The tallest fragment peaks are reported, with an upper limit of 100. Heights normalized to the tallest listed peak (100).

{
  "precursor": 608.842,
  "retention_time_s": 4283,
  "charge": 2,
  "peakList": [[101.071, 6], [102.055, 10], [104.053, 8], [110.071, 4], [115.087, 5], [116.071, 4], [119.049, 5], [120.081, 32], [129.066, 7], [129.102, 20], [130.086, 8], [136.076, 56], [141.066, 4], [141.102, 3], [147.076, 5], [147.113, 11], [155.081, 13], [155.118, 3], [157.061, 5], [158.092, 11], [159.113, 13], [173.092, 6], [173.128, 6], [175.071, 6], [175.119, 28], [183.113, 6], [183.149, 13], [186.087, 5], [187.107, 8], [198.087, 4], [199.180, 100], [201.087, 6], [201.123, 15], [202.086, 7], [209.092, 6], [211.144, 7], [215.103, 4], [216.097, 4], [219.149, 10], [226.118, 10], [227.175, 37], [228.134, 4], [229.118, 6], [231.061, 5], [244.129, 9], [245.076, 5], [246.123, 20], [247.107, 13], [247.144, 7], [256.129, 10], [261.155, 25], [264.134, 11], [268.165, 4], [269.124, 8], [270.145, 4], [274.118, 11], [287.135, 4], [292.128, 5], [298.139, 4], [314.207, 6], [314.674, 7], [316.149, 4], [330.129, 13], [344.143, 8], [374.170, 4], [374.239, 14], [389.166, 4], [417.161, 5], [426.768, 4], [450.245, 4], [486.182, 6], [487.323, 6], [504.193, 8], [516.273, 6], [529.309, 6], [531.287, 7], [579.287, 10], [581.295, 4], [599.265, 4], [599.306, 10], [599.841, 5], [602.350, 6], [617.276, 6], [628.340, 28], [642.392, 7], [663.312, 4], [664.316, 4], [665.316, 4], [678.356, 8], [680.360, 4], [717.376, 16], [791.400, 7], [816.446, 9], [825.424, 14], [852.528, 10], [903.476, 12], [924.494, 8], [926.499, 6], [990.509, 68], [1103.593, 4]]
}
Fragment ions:
| m/z | ion |
|---|---|
| 147.113 | y1+ +K |
| 261.155 | y2+ +N |
| 374.239 | y3+ +I |
| 487.323 | y4+ +I |
| 602.350 | y5+ +D |
| 717.376 | y6+ +D |
| 816.446 | y7+ +V |
| 903.476 | y8+ +S |
| 990.509 | y9+ +S |
| 1103.593 | y10+ +L |
| 227.175 | b2+ +LL |
| 314.207 | b3+ +S |
| 129.102 | y1-H2O+ |
| 130.086 | y1-NH3+ |
| 244.129 | y2-NH3+ |
| 199.180 | a2+ |
| 599.841 | p-H2O++ |
| 330.129 | int. VDD |
| 344.143 | int. DDI |
| 389.166 | int. SSVD |
| 417.161 | int. SVDD |
Proposed sequence: LLSSVDDIINK, 99%
Modified residues: none
Calculated monoisotopic mass: 1215.6711 Da
Explained intensity: 37%
Source protein: BMA-LAM-2, isoform d (bma-lam-2, A0A0J9XNX7)
Precursor neutral mass: 1215.669 Da

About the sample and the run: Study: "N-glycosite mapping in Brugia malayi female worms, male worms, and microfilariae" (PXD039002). The sample was obtained from Brugia malayi. Proteins were digested with trypsin. Instrument used: Q Exactive. Fragmentation used: HCD.